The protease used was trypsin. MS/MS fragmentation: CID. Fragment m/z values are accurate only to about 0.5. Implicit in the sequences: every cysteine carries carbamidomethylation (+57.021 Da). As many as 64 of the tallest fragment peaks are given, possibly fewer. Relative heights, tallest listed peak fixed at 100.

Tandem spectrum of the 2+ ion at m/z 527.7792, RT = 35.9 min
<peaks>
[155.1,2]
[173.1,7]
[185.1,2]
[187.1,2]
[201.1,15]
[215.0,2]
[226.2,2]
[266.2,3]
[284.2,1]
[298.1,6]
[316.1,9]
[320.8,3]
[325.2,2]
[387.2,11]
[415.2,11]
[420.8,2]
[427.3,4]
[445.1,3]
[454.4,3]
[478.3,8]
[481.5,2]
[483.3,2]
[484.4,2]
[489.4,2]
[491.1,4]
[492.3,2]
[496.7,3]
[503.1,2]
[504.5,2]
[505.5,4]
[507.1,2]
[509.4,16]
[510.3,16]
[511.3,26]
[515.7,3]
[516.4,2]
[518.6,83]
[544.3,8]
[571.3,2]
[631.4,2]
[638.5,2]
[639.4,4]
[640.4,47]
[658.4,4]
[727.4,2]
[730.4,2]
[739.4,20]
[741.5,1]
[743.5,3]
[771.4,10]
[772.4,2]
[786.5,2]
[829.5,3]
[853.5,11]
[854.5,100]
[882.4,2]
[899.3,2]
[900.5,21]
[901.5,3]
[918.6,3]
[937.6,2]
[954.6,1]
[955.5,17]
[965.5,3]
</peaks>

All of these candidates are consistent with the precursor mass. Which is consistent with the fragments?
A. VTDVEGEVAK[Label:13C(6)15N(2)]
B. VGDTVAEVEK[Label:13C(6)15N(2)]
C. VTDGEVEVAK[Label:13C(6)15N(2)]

A

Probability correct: 0.99
Ions assigned: 173.1 a2; 201.1 b2; 226.2 y2; 298.1 b3-H2O; 316.1 b3; 320.8 y6²⁺; 325.2 y3; 387.2 a4; 415.2 b4; 454.4 y4; 478.3 y9²⁺; 511.3 y5; 516.4 a5; 518.6 prec-H2O²⁺; 544.3 b5; 640.4 y6; 730.4 b7; 739.4 y7; 829.5 b8; 854.5 y8; 900.5 b9; 901.5 b9 iso1; 937.6 y9-H2O; 955.5 y9